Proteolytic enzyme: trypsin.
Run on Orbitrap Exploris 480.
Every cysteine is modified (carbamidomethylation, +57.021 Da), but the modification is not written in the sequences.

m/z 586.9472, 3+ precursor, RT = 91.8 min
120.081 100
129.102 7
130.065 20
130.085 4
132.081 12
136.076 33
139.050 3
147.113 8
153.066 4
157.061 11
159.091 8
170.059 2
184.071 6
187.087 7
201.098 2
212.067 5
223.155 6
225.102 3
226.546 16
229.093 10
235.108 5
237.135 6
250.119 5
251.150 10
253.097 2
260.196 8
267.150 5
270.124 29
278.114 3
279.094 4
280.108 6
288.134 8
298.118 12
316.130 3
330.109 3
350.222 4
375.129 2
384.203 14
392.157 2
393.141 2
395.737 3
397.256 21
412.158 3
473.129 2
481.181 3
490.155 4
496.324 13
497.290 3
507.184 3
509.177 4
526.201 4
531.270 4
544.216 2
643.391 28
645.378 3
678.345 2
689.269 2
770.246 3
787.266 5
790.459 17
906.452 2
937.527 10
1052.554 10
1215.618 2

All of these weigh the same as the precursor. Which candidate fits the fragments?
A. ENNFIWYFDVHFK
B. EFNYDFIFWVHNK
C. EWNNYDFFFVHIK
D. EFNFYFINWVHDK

Answer C: EWNNYDFFFVHIK.

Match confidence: 0.99
Fragment assignments: Imm-F (120.081) | Imm-Y (136.076) | y5 (643.391) | y3 (397.256) | y6 (790.459) | FVH internal (384.203) | y4 (496.324) | b2-H2O (298.118) | HI internal (251.150) | y8 (1052.554) | NN internal (229.093) | y7 (937.527) | y1 (147.113) | Imm-W (159.091) | a2 (288.134) | y2 (260.196) | y1-H2O (129.102) | HI-CO internal (223.155) | VH internal (237.135) | NY-CO internal (250.119) | FFVH internal (531.270) | y1-NH3 (130.085) | b4-H2O (526.201) | FVHI internal (497.290) | b3-H2O (412.158) | y6++ (395.737) | b2 (316.130) | NY internal (278.114) | NNYD internal (507.184) | b5-H2O (689.269) | NN-CO internal (201.098) | y9 (1215.618) | NNY internal (392.157) | NYD internal (393.141) | b4 (544.216)